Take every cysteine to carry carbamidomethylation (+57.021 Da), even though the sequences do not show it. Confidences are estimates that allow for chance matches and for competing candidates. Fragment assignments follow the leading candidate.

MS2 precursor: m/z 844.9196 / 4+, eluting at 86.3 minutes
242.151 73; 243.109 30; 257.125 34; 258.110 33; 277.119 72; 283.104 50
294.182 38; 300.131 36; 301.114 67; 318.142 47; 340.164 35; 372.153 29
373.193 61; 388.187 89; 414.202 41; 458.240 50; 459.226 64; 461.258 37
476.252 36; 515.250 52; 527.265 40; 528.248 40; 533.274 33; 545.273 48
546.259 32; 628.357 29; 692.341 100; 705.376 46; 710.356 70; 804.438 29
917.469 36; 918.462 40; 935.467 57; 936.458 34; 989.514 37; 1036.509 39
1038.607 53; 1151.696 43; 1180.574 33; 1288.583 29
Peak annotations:
b2	242.151
int. QQ	257.125
y3-H2O	300.131
y3-NH3	301.114
y3	318.142
int. QQD	372.153
b3-NH3	388.187
y4-NH3	414.202
b4-H2O	458.240
b4-NH3	459.226
b4	476.252
y5-NH3	515.250
b5-H2O	545.273
b5-NH3	546.259
b6-H2O	692.341
b6	710.356
y17-NH3(2+)	918.462
b8	935.467
Best candidate: QIYASFPQFAQQDGIDEHLTSVLQQTLNGQ, 0.60; anything else, 0.40
Precursor neutral mass: 3375.649 Da

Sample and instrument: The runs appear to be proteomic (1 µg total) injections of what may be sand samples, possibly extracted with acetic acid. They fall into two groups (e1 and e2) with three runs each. Cleavage enzyme: trypsin. The fragmentation method was HCD.